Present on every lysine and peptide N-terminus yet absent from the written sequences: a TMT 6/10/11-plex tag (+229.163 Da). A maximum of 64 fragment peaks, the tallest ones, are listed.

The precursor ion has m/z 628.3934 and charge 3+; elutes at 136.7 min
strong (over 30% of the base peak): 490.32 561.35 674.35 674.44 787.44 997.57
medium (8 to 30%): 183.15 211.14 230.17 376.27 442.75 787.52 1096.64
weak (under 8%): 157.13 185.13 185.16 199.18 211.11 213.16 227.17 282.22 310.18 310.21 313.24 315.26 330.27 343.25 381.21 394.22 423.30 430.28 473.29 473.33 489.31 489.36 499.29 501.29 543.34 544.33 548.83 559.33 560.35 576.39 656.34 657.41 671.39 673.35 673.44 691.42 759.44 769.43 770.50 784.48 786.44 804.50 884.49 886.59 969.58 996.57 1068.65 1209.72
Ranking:
#1 LSEDIPLVLIANK 0.99
Mods: only the fixed ones
Monoisotopic mass: 1882.1545 Da
Error: +2.1 ppm
Bond coverage: 12 of 12
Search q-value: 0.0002
Protein: small monomeric GTPase (Ric, Q8MT34)
Residues: 161-173
Observed mass: 1882.158 Da
Assigned peaks:
int. IA-CO	157.13
int. IP-CO	183.15
int. IA	185.13
int. LV-CO	185.16
int. LI-CO	199.18
int. IP	211.14
int. LV	213.16
int. LI	227.17
whole tag	230.17
int. PLV	310.21
a1	315.26
b1	343.25
y1	376.27
int. IPLV	423.30
b2	430.28
y2-NH3	473.29
y2	490.32
y3-H2O	543.34
y3-NH3	544.33
b3	559.33
y3	561.35
b4-H2O	656.34
y4-NH3	657.41
b4	674.35
y4	674.44
a5	759.44
b5-H2O	769.43
y5-NH3	770.50
b5	787.44
y5	787.52
b6	884.49
y6	886.59
a7	969.58
b7	997.57
a8	1068.65
b8	1096.64
b9	1209.72

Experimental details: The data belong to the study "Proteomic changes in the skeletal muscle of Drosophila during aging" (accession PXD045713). The sample was sourced from Drosophila melanogaster. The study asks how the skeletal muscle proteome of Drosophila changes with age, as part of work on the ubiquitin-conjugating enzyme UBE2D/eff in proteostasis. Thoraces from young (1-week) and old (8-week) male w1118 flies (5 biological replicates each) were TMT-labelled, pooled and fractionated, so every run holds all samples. The sample: run type: fraction series; strain: w1118; material: thorax (skeletal muscle), male; mixed conditions: age 1 week and 8 weeks; fraction: 1. enzyme=trypsin. Fragmentation by HCD; spectra measured on Orbitrap Fusion.